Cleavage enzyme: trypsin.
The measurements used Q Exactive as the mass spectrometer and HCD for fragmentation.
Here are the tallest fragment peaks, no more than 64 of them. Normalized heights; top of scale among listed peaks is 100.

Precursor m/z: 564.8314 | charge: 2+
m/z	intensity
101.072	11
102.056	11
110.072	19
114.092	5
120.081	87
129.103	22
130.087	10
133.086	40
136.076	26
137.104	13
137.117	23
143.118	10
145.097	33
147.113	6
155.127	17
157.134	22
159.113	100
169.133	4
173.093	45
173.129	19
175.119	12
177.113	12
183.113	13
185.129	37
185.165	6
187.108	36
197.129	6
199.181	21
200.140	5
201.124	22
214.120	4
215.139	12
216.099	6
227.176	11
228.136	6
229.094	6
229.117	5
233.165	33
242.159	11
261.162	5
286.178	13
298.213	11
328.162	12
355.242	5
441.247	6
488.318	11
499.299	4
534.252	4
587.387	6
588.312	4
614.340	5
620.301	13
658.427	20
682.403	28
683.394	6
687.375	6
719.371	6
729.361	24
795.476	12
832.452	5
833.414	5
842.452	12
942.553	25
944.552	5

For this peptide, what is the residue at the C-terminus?
Lysine [K].

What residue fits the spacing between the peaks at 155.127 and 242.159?
The two peaks differ by 87.032; this matches serine (S), residue mass 87.032.

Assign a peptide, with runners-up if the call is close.
SVFINNVLSK[Label:13C(6)15N(2)]
Conf.: 0.99
Lower-ranked matches: none found

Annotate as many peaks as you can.
mz,ion
120.081,imm. F
137.117,y1-18
155.127,y1
159.113,a2
187.108,b2
242.159,y2
328.162,internal NNV
355.242,y3
441.247,internal INNV
682.403,y6
795.476,y7
942.553,y8

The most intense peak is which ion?
m/z 159.113: a2, the first 2 residues (SV), charge 1+, minus CO.

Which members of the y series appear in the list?
y1, y2, y3, y6, y7 and y8.